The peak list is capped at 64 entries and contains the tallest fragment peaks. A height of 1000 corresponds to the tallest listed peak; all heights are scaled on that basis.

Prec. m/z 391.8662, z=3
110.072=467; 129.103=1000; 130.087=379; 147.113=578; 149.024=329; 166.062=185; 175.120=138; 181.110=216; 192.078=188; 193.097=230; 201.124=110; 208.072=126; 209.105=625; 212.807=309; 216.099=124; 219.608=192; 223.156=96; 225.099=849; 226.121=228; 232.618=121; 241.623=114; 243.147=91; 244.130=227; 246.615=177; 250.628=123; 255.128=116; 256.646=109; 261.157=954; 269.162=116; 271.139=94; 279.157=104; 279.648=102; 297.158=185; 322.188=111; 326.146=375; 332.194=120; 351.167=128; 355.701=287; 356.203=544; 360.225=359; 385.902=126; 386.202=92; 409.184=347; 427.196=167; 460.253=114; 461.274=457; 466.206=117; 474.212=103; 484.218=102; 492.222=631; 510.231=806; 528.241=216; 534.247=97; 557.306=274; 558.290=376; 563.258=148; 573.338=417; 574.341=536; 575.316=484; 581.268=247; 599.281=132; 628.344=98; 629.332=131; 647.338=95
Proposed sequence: SHTTTANTVNK
Certainty: near certain
Modifications: none
Elemental formula: C47H80N16O19
Precursor mass error: -1.5 ppm
Bonds covered: 9 of 10
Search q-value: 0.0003
Observed mass: 1172.577 Da
Annotated peaks:
ion	m/z
y(1)-H2O+	129.103
y(2)+	261.157
b(2)+	225.099
b(5)-H2O+	510.231
y(1)+	147.113
y(5)+	575.316
immonium H	110.072
y(4)+	461.274
y(1)-NH3+	130.087
y(5)-NH3+	558.290
b(3)+	326.146
y(3)+	360.225
b(4)-H2O+	409.184
y(5)-H2O+	557.306
b(6)-H2O+	581.268
y(2)-NH3+	244.130
b(5)+	528.241
b(4)+	427.196
b(6)+	599.281
y(6)-NH3+	629.332
internal-NT	216.099
internal-TV	201.124
y(5)-H2O++	279.157
y(5)-NH3++	279.648
y(6)-H2O+	628.344
internal-ANTV	386.202
y(2)-H2O+	243.147

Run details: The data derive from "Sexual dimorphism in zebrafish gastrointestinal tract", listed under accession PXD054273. The sample is from Danio rerio. The sample: material: gastrointestinal tract. The enzyme used for digestion was trypsin. Mass spectrometer Q Exactive HF, fragmentation HCD.